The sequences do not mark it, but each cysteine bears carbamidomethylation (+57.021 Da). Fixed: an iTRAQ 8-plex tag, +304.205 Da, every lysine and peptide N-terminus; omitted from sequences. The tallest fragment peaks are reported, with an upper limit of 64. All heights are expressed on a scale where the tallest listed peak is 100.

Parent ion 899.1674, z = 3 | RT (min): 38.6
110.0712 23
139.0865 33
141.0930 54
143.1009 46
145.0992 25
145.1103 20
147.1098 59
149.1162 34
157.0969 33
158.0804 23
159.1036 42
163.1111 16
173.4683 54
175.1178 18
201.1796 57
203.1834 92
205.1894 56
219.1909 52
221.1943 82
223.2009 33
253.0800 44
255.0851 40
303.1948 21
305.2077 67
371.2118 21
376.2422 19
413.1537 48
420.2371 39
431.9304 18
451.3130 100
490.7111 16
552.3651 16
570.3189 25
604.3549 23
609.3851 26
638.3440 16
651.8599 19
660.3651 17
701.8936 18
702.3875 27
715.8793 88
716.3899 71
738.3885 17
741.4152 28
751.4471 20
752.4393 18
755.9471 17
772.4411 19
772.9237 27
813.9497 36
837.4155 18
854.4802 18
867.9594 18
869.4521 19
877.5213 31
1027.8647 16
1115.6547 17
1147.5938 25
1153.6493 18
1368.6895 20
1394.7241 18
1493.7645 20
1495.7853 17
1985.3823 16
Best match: KDTGEYQITVSNAAGTK - 98%
Mods: only the fixed ones | Chemical formula: C96[13C]21H195N30[15N]3O38 | Precursor error: -5.7 ppm | Bonds covered: 8 of 16 | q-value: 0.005 | Order not shown by the fragments: K1-E5, T9-N12
Annotated peaks: {"451.3130": "y1", "552.3651": "y2", "609.3851": "y3", "751.4471": "y5", "570.3189": "b5^2+", "651.8599": "b6^2+", "715.8793": "b7^2+", "772.4411": "b8^2+", "813.9497": "b9-18^2+", "305.2077": "whole tag"}

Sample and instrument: The sample was prepared from Sus scrofa domesticus. Sample details: run type: fraction series; strain: Duroc x Landrace x Large White crossbred; material: longissimus dorsi skeletal muscle; multiplexed diets: control (1.31% lysine), lysine deficiency (0.83% lysine), lysine rescue, pooled reference; fraction: 12. Digested with trypsin. MS2 spectra: HCD, acquired on Orbitrap Fusion.